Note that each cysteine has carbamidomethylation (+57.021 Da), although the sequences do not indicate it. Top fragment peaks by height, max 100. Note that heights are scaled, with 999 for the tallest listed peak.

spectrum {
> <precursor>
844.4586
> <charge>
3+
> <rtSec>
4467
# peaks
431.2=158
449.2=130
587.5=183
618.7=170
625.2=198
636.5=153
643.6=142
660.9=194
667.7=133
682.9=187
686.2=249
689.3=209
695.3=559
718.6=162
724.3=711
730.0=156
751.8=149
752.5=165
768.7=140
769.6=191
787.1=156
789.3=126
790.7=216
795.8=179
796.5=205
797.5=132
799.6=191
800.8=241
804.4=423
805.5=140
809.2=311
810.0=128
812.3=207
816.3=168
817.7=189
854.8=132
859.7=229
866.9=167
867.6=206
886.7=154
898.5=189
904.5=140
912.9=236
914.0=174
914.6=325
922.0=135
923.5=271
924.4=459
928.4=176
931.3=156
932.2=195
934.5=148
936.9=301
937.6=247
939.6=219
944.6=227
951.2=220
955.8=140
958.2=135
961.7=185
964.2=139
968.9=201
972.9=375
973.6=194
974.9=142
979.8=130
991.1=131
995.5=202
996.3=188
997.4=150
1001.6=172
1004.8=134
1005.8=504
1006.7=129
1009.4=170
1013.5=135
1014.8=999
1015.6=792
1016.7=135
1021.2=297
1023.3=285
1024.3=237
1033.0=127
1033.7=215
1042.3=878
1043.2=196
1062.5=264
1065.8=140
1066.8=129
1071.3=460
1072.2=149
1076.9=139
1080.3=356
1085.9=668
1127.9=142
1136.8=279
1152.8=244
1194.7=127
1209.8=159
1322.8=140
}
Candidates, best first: {"(+27.99)-LGYSPLHQAAQQGHTDIVTLLLK": "leaning"}
Observed mass: 2530.354 Da
Fragment assignments: b4-H2O = 431.2, b4 = 449.2, y5 = 587.5, y19^3+ = 695.3, y20^3+ = 724.3, b7 = 796.5, b7 M+1 = 797.5, y7 = 799.6, y15^2+ = 804.4, b15^2+ = 809.2, b16^2+ = 866.9, y8 = 914.6, b17^2+ = 923.5, b8 = 924.4, y17^2+ = 936.9, b18^2+ = 972.9, b9 = 995.5, y19^2+ = 1042.3, b20^2+ = 1080.3, y20^2+ = 1085.9, b21^2+ = 1136.8, y10 = 1152.8, b11 = 1194.7, y11 = 1209.8

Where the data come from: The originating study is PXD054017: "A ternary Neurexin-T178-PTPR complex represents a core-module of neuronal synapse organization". The study covers Mus musculus and Rattus norvegicus. Experimental condition: material: brain membrane fraction; treatment: affinity purification with anti-RTN4R; method: Orbitrap Elite, CID top10. Peptides were produced with trypsin as the protease. Fragment m/z values are accurate only to about 0.5.